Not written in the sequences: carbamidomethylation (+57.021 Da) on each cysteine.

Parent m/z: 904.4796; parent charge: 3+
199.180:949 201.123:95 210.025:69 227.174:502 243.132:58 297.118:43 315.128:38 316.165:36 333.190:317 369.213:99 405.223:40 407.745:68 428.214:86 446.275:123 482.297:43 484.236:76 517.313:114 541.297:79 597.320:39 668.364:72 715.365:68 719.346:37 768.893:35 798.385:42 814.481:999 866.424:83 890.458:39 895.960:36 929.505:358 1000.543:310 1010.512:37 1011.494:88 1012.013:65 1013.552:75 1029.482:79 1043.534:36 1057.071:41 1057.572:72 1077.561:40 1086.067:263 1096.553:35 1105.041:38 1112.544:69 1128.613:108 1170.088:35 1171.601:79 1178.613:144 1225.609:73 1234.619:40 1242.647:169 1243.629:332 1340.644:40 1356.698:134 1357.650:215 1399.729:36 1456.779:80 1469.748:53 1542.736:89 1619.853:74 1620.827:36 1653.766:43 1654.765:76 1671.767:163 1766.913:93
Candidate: LLEGGAPGLHFYTLNQADPSLAIWK
Probability: 99%
Monoisotopic mass: 2710.4119 Da
Precursor mass error: +1.9 ppm
Matched intensity: 68%
Bond coverage: 15 of 24
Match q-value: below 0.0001
Organism: Pseudomonas aeruginosa
Observed mass: 2710.417 Da
Identified fragments:
a2	199.18
int. SL	201.12
b2	227.17
int. LE	243.13
int. QAD	315.13
y2-NH3	316.17
y2	333.19
int. PSLA	369.21
int. PGLH	405.22
y7^2	407.75
y3	446.28
int. PSLAI	482.30
y4	517.31
b6	541.30
y7	814.48
y8	929.51
y9	1000.54
y19-NH3^2	1077.56
y19^2	1086.07
y10	1128.61
y22-NH3^2	1170.09
y22^2	1178.61
y11-NH3	1225.61
y23-NH3^2	1234.62
y11	1242.65
b13	1356.70
y13	1456.78
y14	1619.85
y15	1766.91

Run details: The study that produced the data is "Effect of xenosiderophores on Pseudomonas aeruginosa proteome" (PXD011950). In terms of species, the sample is from Pseudomonas aeruginosa PAO1. The sample: strain: PAO1; material: cell lysate; medium: iron-starvation medium. Cleaved with trypsin. Source instrument: Q Exactive.